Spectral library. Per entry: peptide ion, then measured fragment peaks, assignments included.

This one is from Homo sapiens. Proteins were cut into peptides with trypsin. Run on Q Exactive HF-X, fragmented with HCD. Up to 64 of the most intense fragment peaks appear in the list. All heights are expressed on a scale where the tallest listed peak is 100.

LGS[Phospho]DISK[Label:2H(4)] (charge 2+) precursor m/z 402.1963
Peak: 201.123, Intensity: 2.1 <internal IS>
Peak: 211.119, Intensity: 1.3
Peak: 220.160, Intensity: 3.0 <y2-H2O>
Peak: 224.104, Intensity: 1.6
Peak: 229.964, Intensity: 9.2
Peak: 230.962, Intensity: 4.1
Peak: 232.141, Intensity: 1.3
Peak: 237.164, Intensity: 1.4
Peak: 238.170, Intensity: 16.7 <y2>
Peak: 240.134, Intensity: 1.7 <b3-H3PO4>
Peak: 242.078, Intensity: 5.2
Peak: 245.937, Intensity: 5.8
Peak: 246.934, Intensity: 2.3
Peak: 247.107, Intensity: 2.9
Peak: 248.110, Intensity: 4.3
Peak: 253.149, Intensity: 1.0
Peak: 263.947, Intensity: 12.8
Peak: 264.944, Intensity: 4.3
Peak: 270.145, Intensity: 1.5
Peak: 272.070, Intensity: 1.6
Peak: 296.665, Intensity: 2.7 <y6-H3PO4++>
Peak: 300.359, Intensity: 1.4
Peak: 311.098, Intensity: 1.5
Peak: 323.907, Intensity: 5.3
Peak: 323.950, Intensity: 10.7
Peak: 324.948, Intensity: 4.0
Peak: 327.167, Intensity: 5.9
Peak: 331.666, Intensity: 1.6
Peak: 337.877, Intensity: 1.5
Peak: 341.914, Intensity: 2.2
Peak: 345.228, Intensity: 1.4
Peak: 351.255, Intensity: 9.7 <y3>
Peak: 353.209, Intensity: 3.1 <p-H3PO4++>
Peak: 355.162, Intensity: 7.1 <b4-H3PO4>
Peak: 385.173, Intensity: 1.6
Peak: 407.233, Intensity: 1.3
Peak: 414.200, Intensity: 1.0
Peak: 424.181, Intensity: 1.8
Peak: 437.214, Intensity: 1.8
Peak: 440.250, Intensity: 1.2
Peak: 442.192, Intensity: 5.6
Peak: 453.137, Intensity: 1.3 <b4>
Peak: 466.282, Intensity: 2.2 <y4>
Peak: 468.245, Intensity: 2.0 <b5-H3PO4>
Peak: 505.293, Intensity: 1.6
Peak: 535.304, Intensity: 9.7 <y5-H3PO4>
Peak: 539.241, Intensity: 1.2
Peak: 545.287, Intensity: 1.8
Peak: 562.311, Intensity: 1.0
Peak: 574.314, Intensity: 5.4
Peak: 575.315, Intensity: 5.6
Peak: 576.326, Intensity: 5.8
Peak: 579.304, Intensity: 1.7
Peak: 591.318, Intensity: 7.9
Peak: 592.325, Intensity: 100.0 <y6-H3PO4>
Peak: 610.330, Intensity: 1.4
Peak: 633.288, Intensity: 1.8 <y5>
Peak: 690.306, Intensity: 3.6 <y6>
Match probability: 99%